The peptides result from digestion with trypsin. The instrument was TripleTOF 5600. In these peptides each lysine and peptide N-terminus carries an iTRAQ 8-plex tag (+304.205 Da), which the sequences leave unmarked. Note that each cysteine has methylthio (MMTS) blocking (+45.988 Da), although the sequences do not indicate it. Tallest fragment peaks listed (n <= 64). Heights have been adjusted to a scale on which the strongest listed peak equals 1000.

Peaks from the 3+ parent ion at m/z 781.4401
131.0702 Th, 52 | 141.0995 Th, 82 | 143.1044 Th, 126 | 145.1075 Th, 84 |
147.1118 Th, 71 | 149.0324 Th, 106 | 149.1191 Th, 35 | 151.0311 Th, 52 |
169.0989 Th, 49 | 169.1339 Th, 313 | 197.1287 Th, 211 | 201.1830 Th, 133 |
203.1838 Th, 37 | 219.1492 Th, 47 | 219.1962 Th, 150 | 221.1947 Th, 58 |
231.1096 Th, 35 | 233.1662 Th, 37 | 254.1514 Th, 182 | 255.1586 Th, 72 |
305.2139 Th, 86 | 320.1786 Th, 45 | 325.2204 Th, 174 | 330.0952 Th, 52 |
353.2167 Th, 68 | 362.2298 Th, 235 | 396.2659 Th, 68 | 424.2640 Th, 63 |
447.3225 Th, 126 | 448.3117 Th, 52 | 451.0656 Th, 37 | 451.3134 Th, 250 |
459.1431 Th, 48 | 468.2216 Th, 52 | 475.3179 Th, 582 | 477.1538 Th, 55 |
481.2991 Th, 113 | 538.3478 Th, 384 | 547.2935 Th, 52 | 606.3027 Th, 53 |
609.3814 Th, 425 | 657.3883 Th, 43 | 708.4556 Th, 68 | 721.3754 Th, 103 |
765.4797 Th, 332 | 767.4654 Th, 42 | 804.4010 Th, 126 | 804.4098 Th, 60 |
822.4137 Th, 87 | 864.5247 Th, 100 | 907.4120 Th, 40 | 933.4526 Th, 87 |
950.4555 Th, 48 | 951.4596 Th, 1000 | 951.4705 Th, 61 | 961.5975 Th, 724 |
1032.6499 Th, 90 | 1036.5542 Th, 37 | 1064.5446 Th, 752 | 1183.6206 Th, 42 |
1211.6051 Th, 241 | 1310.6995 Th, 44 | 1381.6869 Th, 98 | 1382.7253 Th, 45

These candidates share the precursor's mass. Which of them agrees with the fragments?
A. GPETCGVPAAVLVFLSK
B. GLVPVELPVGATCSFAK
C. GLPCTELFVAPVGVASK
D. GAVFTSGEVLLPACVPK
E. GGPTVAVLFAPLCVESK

The answer is C, GLPCTELFVAPVGVASK. For the b and y ions, the match counts are 3 for A, 3 for B, 16 for C, 2 for D and 3 for E.

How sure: 99%
Fragment matches: int(AP) at 169.0989 | int(PV-CO) at 169.1339 | int(PV) at 197.1287 | int(PVG) at 254.1514 | tag ion at 305.2139 | int(PVGV) at 353.2167 | b1 at 362.2298 | y6-NH3 2+ at 424.2640 | a2 at 447.3225 | y1 at 451.3134 | b2 at 475.3179 | y7 2+ at 481.2991 | y2 at 538.3478 | y3 at 609.3814 | y4 at 708.4556 | b4 at 721.3754 | y5 at 765.4797 | b5-H2O at 804.4010 | b5 at 822.4137 | b6-H2O at 933.4526 | b6 at 951.4596 | y7 at 961.5975 | y8 at 1032.6499 | b7 at 1064.5446 | a8 at 1183.6206 | b8 at 1211.6051 | b9 at 1310.6995